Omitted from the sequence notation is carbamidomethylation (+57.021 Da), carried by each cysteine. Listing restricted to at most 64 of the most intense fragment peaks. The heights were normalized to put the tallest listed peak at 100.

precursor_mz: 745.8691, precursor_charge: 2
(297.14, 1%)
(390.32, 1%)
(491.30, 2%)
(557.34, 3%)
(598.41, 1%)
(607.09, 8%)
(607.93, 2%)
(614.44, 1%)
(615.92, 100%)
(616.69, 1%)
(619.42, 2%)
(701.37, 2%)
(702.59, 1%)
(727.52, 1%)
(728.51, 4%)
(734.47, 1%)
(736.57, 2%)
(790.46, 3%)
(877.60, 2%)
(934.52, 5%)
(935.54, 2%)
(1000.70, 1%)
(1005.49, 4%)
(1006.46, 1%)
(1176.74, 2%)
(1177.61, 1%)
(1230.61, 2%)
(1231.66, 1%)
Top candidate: FLPQAGSGNGATSQR (0.99)
Modifications: none
Precursor error: -2.5 ppm
Intensity explained: 85%
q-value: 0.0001
Protein's organism: Trypanosoma brucei
Measured neutral mass: 1489.724 Da
Order taken from the database: F1-L2, P3-Q4, G8-N9, G10-A11, S13-R15
Fragment matches: 390.32 y(3), 491.30 y(4), 619.42 y(6), 790.46 y(8), 934.52 y(10), 1005.49 y(11), 615.92 y(13)++, 557.34 b(5), 614.44 b(6), 701.37 b(7), 607.09 y(13)-H2O++, 935.54 y(10) isotope, 1006.46 y(11) isotope

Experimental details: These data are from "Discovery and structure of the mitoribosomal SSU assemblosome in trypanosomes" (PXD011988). The sample material stems from Trypanosoma brucei brucei TREU927. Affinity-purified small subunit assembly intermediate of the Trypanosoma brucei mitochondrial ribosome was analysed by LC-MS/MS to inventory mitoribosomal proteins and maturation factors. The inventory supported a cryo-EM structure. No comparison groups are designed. Conditions of this sample: strain: TREU927; material: affinity-purified mitoribosomal small subunit assembly intermediate. Proteins were digested with trypsin. Acquisition instrument: LTQ Orbitrap Elite. MS2 resolution: low (0.5 m/z tolerance).